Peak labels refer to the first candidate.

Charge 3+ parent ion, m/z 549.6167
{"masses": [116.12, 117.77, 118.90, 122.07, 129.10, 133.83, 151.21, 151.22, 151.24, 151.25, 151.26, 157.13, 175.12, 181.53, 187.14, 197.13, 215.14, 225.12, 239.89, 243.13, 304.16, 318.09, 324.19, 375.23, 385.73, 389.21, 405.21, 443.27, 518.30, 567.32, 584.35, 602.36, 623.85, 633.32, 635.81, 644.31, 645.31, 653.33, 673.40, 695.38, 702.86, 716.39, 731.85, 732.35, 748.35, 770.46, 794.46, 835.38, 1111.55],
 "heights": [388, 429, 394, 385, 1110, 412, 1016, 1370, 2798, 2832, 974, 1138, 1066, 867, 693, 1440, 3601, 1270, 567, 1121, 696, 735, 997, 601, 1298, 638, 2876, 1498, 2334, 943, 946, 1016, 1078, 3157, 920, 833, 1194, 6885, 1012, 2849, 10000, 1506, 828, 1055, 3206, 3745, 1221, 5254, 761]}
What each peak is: {"175.12": "y1", "215.14": "a2", "225.12": "b2-H2O", "243.13": "b2", "304.16": "y2", "324.19": "b3-H2O", "405.21": "y3", "518.30": "y4", "567.32": "b5-H2O", "633.32": "y5", "644.31": "y11-H2O++", "653.33": "y11++", "695.38": "b6-H2O", "702.86": "y12++", "748.35": "y6", "794.46": "b7-H2O", "835.38": "y7", "1111.55": "b10-H2O"}
Putative peptide: ELVSRQVSDDLTER
Estimated confidence: firm
Close rivals: -
Modifications: none
Chemical formula: C67H115N21O27
Calculated mass: 1645.8271 Da
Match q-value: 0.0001
Protein: Prohibitin 1 (PHB1, P35232)
Position in protein: 144-157
Precursor neutral mass: 1645.828 Da

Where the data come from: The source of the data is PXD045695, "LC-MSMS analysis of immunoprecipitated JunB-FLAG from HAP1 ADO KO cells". Sample species: Homo sapiens. Recorded for this sample: strain: HAP1; material: cells; genotype: ADO knockout, transfected with JUNB-FLAG plasmid; health: chronic myelogenous leukemia derived cell line; treatment: non-targeting control siRNA; dose: 25 nM siRNA; medium: IMDM; extract: JUNB-FLAG immunoprecipitation (Flag-Trap), Arg-C digest. Note that the data were acquired on Orbitrap Eclipse with HCD fragmentation.